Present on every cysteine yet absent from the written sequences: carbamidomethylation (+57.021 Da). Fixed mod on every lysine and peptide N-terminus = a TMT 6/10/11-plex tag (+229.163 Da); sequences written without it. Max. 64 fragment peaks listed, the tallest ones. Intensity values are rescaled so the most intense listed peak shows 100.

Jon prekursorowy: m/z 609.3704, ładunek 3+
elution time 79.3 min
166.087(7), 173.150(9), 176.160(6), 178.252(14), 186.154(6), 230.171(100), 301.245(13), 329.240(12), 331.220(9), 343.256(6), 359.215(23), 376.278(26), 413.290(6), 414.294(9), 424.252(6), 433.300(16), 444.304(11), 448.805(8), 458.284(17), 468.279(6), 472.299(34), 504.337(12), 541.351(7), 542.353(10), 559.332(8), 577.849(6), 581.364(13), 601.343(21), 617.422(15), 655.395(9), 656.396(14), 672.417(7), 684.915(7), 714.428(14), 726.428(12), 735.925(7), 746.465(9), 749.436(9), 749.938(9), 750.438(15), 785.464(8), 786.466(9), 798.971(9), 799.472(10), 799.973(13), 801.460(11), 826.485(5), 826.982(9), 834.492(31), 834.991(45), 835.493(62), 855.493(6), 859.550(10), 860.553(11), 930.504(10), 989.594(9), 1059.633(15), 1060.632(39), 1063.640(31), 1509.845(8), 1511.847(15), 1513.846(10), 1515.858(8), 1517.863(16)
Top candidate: VETLEEYKK (probable)
Formula: C75[13C]12H143N14[15N]3O24 | Monoisotopic mass: 1825.0806 Da | Share of listed intensity explained: 27% | Bond coverage: 7 of 8 | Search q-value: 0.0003 | Protein's organism: Desulfitobacterium hafniense | Measured neutral mass: 1825.089 Da | Residues whose order the peaks leave open: Y7-K8
Peak identities:
166.087(7) <?>, 173.150(9) <?>, 176.160(6) <?>, 178.252(14) <?>, 186.154(6) <?>, 230.171(100) <whole tag>, 301.245(13) <a1>, 329.240(12) <b1>, 331.220(9) <?>, 343.256(6) <?>, 359.215(23) <?>, 376.278(26) <y1>, 413.290(6) <?>, 414.294(9) <?>, 424.252(6) <?>, 433.300(16) <?>, 444.304(11) <?>, 448.805(8) <y3++>, 458.284(17) <b2>, 468.279(6) <?>, 472.299(34) <?>, 504.337(12) <?>, 541.351(7) <?>, 542.353(10) <?>, 559.332(8) <b3>, 577.849(6) <y5++>, 581.364(13) <?>, 601.343(21) <?>, 617.422(15) <?>, 655.395(9) <?>, 656.396(14) <?>, 672.417(7) <b4>, 684.915(7) <y7++>, 714.428(14) <?>, 726.428(12) <?>, 735.925(7) <?>, 746.465(9) <?>, 749.436(9) <y8++>, 749.938(9) <y8++ M+1>, 750.438(15) <y8++ M+2>, 785.464(8) <?>, 786.466(9) <?>, 798.971(9) <?>, 799.472(10) <?>, 799.973(13) <?>, 801.460(11) <b5>, 826.485(5) <?>, 826.982(9) <?>, 834.492(31) <?>, 834.991(45) <?>, 835.493(62) <?>, 855.493(6) <?>, 859.550(10) <?>, 860.553(11) <?>, 930.504(10) <b6>, 989.594(9) <?>, 1059.633(15) <?>, 1060.632(39) <?>, 1063.640(31) <?>, 1509.845(8) <?>, 1511.847(15) <?>, 1513.846(10) <?>, 1515.858(8) <?>, 1517.863(16) <?>

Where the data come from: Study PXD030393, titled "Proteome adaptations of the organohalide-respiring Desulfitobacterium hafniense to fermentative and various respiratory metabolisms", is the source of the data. The sample originates from Desulfitobacterium hafniense DCB-2. The sample: strain: DCB-2; material: cells; extract: OFF-Gel peptide fraction; fraction: 03. Enzyme: trypsin. Acquisition: HCD on Orbitrap Fusion Lumos.